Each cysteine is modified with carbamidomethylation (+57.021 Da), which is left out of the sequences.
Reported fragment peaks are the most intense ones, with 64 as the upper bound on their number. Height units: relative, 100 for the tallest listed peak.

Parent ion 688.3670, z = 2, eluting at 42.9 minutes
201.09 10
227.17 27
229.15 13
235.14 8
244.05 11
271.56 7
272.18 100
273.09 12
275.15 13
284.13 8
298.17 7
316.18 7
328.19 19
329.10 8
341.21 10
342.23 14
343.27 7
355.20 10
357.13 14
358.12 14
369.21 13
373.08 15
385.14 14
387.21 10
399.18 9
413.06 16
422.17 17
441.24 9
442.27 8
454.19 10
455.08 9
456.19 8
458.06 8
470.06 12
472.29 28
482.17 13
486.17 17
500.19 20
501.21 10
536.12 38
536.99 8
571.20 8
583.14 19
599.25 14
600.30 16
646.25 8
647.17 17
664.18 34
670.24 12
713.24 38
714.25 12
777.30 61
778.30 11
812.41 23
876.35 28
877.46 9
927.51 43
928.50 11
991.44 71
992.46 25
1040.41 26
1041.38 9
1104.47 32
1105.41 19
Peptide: TGIIDVLQNM[Oxidation]GAK, very strong, 99%
Calculated mass: 1374.7177 Da; Precursor error: +1.3 ppm; Cleavages seen: 8 of 12; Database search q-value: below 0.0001; Source protein: 3-phosphoshikimate 1-carboxyvinyltransferase (aroA, P20691); Residues: 261-273; Protein's organism: Bacillus subtilis; Measured neutral mass: 1374.719 Da; Order taken from the database: T1-I3, G11-K13
Fragment assignments:
201.09 10 ?
227.17 27 ?
229.15 13 ?
235.14 8 ?
244.05 11 a3
271.56 7 ?
272.18 100 b3
273.09 12 ?
275.15 13 y3
284.13 8 ?
298.17 7 ?
316.18 7 ?
328.19 19 ?
329.10 8 ?
341.21 10 ?
342.23 14 ?
343.27 7 ?
355.20 10 ?
357.13 14 a4
358.12 14 ?
369.21 13 ?
373.08 15 ?
385.14 14 b4
387.21 10 ?
399.18 9 ?
413.06 16 ?
422.17 17 y4
441.24 9 ?
442.27 8 ?
454.19 10 ?
455.08 9 ?
456.19 8 ?
458.06 8 ?
470.06 12 ?
472.29 28 a5
482.17 13 b5-H2O
486.17 17 ?
500.19 20 b5
501.21 10 ?
536.12 38 y5
536.99 8 y5 isotope
571.20 8 ?
583.14 19 ?
599.25 14 b6
600.30 16 ?
646.25 8 y6-H2O
647.17 17 y6-NH3
664.18 34 y6
670.24 12 ?
713.24 38 ?
714.25 12 ?
777.30 61 y7
778.30 11 y7 isotope
812.41 23 a8
876.35 28 y8
877.46 9 y8 isotope
927.51 43 ?
928.50 11 ?
991.44 71 y9
992.46 25 y9 isotope
1040.41 26 ?
1041.38 9 ?
1104.47 32 y10
1105.41 19 y10 isotope

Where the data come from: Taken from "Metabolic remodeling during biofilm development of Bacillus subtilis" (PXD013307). The sample was taken from Bacillus subtilis subsp. subtilis NCIB 3610 = ATCC 6051 = DSM 10. Sample details: strain: NCIB 3610; material: pellicle biofilm cells; time: 28 h. The protein sample was treated with trypsin for digestion. The method of fragmentation was HCD. Fragment m/z values are accurate only to about 0.5.